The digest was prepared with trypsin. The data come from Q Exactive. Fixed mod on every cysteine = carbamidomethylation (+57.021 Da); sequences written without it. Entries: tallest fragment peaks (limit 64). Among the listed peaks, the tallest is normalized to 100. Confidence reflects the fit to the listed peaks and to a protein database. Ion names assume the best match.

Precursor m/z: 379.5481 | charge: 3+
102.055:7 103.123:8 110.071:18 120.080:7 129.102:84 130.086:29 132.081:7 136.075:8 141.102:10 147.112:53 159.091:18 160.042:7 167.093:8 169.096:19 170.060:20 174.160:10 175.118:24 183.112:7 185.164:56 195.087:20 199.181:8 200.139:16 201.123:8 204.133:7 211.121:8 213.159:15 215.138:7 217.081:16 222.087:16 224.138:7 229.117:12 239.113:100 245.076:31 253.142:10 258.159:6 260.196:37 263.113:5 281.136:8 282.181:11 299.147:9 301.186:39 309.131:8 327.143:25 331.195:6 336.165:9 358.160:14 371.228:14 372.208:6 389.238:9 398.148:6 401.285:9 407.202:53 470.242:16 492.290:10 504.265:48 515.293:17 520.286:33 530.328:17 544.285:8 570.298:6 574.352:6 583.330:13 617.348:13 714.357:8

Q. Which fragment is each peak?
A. 147.112 = y_1 | 260.196 = y_2 | 389.238 = y_3 | 504.265 = y_4 | 617.348 = y_5 | 239.113 = b_2 | 336.165 = b_3 | 407.202 = b_4 | 520.286 = b_5 | 129.102 = y_1-H2O | 130.086 = y_1-NH3 | 371.228 = y_3-H2O | 372.208 = y_3-NH3 | 211.121 = a_2 | 492.290 = a_5 | 282.181 = internal-PAL | 358.160 = internal-IDE | 102.055 = E immonium | 110.071 = H immonium

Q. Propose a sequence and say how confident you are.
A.
* THPALIDELK, 99%

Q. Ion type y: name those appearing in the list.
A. y1, y2, y3, y4 and y5.

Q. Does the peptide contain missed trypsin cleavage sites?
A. Zero.

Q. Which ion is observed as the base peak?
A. The peak at m/z 239.113 is b_2: the first 2 residues (TH), charge 1+.

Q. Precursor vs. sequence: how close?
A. The calculated value is m/z 379.5485, and the resulting error is -1.1 ppm.